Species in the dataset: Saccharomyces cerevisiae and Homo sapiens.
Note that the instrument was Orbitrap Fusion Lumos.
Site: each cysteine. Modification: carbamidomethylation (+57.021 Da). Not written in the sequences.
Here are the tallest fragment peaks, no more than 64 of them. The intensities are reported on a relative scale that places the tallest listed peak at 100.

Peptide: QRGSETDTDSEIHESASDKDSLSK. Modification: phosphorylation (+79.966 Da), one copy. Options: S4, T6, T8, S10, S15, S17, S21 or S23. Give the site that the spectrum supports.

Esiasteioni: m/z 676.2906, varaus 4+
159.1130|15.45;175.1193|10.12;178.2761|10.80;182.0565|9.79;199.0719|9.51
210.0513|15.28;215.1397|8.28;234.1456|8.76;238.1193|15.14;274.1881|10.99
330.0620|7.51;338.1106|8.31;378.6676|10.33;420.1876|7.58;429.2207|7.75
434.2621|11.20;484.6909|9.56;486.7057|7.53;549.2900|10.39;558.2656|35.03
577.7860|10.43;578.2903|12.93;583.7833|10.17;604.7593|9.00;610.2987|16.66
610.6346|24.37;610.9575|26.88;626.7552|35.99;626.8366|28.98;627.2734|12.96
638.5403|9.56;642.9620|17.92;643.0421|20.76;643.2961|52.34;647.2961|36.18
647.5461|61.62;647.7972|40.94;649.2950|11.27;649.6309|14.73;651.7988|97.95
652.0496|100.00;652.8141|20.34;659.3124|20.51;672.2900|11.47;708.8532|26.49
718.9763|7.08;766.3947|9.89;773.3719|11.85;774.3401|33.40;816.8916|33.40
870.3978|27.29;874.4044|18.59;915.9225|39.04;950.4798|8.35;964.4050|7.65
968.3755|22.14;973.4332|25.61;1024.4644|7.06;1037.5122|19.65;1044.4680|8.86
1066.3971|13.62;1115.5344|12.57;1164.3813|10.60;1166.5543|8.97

When tested against b6 at 659.3124 and b7 at 774.3401, the placement at T8 holds and the placement at T6 does not. Putting the modification on T8 matches y15++ at 816.8916 and y16++ at 874.4044; putting it on S10 does not. T8 fits b5 at 558.2656, b6 at 659.3124 and b7 at 774.3401; the alternative, S4, fails to. QRGSETDT[+79.9663]DSEIHESASDKDSLSK, with T8 as the site.

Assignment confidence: 90%
Fragment ions: y2 +SK (234.1456); y4 +SL (434.2621); y5 +D (549.2900); y9 (950.4798); y10 +S (1037.5122); y11 +E (1166.5543); y11++ (583.7833); y13++ +IH (708.8532); y14++ +E (773.3719); y15++ +S (816.8916); y16++ +D (874.4044); b4 (429.2207); b5 +E (558.2656); b6 +T (659.3124); b7 +D (774.3401); y17-H3PO4++ (915.9225); y18-H3PO4++ (973.4332); b7-H2O++ (378.6676); b9-H3PO4++ (486.7057); b18-H3PO4++ (964.4050); prec-H3PO4++++ (651.7988); prec-H3PO4++++ isotope (652.0496)